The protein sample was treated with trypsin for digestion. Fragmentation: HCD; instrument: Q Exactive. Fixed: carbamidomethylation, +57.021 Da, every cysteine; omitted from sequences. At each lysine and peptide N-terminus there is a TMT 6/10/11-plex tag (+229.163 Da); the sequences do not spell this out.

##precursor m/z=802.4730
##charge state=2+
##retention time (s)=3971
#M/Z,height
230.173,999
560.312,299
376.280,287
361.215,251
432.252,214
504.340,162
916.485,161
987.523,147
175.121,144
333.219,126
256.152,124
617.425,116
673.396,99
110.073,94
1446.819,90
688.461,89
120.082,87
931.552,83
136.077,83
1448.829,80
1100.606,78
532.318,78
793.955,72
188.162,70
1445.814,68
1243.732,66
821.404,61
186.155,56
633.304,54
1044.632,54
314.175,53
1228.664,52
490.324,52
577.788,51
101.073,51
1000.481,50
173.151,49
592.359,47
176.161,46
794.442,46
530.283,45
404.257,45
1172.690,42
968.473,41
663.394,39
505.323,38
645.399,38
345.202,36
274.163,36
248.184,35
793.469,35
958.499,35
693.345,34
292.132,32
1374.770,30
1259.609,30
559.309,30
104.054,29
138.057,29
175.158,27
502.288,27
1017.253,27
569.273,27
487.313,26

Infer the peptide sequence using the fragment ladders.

The precursor, m/z 802.4730 with charge state 2+, has neutral mass 1602.931 Da.

With water plus a proton (19.018) as the starting point, the y ladder from the C-terminus reads:
y1 376.280: +357.262 = K(+229.16)
y2 504.340: +128.060 = Q
y3 617.425: +113.085 = L/I
y4 688.461: +71.036 = A
y6 931.552: +243.091 = a gap that may be D + Q, or E + N, or G + W (this step gives no order)
y7 1044.632: +113.080 = L/I
y8 1172.690: +128.058 = Q
y9 1243.732: +71.042 = A
The whole peptide (MH+) lies 360.21 above the last y ion, matching M with the terminal +229.16

Stepping through the b ions from the N-terminus, beginning from a proton (1.007):
b1 361.215: +360.208 = M with the terminal +229.16
b2 432.252: +71.037 = A
b3 560.312: +128.060 = Q
b4 673.396: +113.084 = L/I
b6 916.485: +243.089 = a gap that may be D + Q, or E + N, or G + W (this step gives no order)
b7 987.523: +71.038 = A
b8 1100.606: +113.083 = L/I
b9 1228.664: +128.058 = Q
The whole peptide (MH+ - H2O) lies 357.26 above the last b ion, matching K(+229.16)

Result: MAQL(243.089 Da)ALQK, incomplete where a mass is shown. Each L may be isoleucine.

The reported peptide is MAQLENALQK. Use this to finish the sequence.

243.089 = EN (calculated 243.086)
Total: 1602.917 Da calculated, 1602.931 Da from the precursor.

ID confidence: 99%
Peaks accounted for: 230.173 cleaved tag, 560.312 b3, 376.280 y1, 361.215 b1, 432.252 b2, 504.340 y2, 916.485 b6, 987.523 b7, 333.219 a1, 617.425 y3, 673.396 b4, 688.461 y4, 931.552 y6, 1100.606 b8, 532.318 a3, 793.955 p-17^2, 1243.732 y9, 1044.632 y7, 1228.664 b9, 101.073 Q immonium, 404.257 a2, 1172.690 y8, 645.399 a4, 793.469 p-18^2, 104.054 M immonium, 487.313 y2-17